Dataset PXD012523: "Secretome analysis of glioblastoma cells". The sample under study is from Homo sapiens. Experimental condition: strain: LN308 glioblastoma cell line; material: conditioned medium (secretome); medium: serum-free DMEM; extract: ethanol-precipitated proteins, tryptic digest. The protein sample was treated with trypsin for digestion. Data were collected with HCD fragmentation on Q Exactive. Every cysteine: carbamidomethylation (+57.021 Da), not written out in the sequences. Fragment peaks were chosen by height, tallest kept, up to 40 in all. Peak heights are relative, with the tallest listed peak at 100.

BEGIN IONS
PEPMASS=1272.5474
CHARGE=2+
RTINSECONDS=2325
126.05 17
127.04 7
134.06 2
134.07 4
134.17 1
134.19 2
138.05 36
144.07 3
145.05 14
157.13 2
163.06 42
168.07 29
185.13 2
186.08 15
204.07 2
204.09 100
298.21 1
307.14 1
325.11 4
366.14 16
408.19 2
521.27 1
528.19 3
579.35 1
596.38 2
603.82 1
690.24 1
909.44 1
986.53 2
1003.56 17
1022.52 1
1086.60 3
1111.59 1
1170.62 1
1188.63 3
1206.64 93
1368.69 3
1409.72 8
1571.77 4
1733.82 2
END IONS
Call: AIIAN(HexNAc2Hex7)LTCK (90%)
PTMs: an N-glycan of composition HexNAc2Hex7 on N5
Chemical formula: C101H174N14O58S
Calculated mass: 2543.0817 Da
Intensity explained: 75%
Bonds covered: 5 of 8
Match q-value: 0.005
From protein: Autotaxin (ENPP2, Q13822)
Residues: 407-415
Taxon: Homo sapiens
Measured neutral mass: 2543.080 Da
Fragment annotation: 138.05 -> HexNAc fragment, 144.07 -> HexNAc fragment, 157.13 -> a2, 168.07 -> HexNAc-2H2O, 185.13 -> b2, 186.08 -> HexNAc-H2O, 204.09 -> HexNAc, 298.21 -> b3, 307.14 -> y2, 366.14 -> HexHexNAc, 408.19 -> y3, 521.27 -> y4, 528.19 -> Hex2HexNAc, 579.35 -> b6-17, 596.38 -> b6, 603.82 -> Y1^2+, 1003.56 -> Y0, 1206.64 -> Y1, 1409.72 -> Y2, 1571.77 -> Y3, 1733.82 -> Y4